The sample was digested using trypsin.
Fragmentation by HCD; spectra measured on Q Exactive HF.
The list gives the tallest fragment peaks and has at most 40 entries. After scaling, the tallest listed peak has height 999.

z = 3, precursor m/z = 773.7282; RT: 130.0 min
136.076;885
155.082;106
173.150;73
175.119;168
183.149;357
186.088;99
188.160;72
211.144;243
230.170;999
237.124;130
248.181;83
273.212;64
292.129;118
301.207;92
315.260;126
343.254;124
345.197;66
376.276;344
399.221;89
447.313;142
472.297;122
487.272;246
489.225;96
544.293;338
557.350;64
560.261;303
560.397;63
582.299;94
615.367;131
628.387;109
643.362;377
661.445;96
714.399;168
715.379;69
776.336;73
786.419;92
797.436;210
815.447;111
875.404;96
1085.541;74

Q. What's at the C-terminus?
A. R (arginine).

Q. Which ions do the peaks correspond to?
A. 136.076 [imm. Y]; 155.082 [internal-GP]; 175.119 [y1]; 183.149 [internal-PL-CO]; 186.088 [internal-QG]; 211.144 [internal-PL]; 230.170 [cleaved tag]; 273.212 [a1]; 292.129 [internal-YQ]; 301.207 [b1]; 487.272 [b3]; 489.225 [y4]; 544.293 [b4]; 560.261 [y5]; 615.367 [a5]; 643.362 [b5]; 714.399 [b6]; 776.336 [y7]; 797.436 [b7-H2O]; 815.447 [b7]; 875.404 [y8]; 1085.541 [y10]

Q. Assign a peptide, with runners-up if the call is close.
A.
* (tmt)-AADGVATYQGAPLVTDAGPC(cam)R 0.99
Further peaks fit a co-eluting peptide: (tmt)-IENEAVTLAK(tmt)/2 at m/z 773.47, with 376.276 [y1]; 447.313 [y2]; 472.297 [b2]; 560.397 [y3]; 661.445 [y4]; 715.379 [b4]; 786.419 [b5]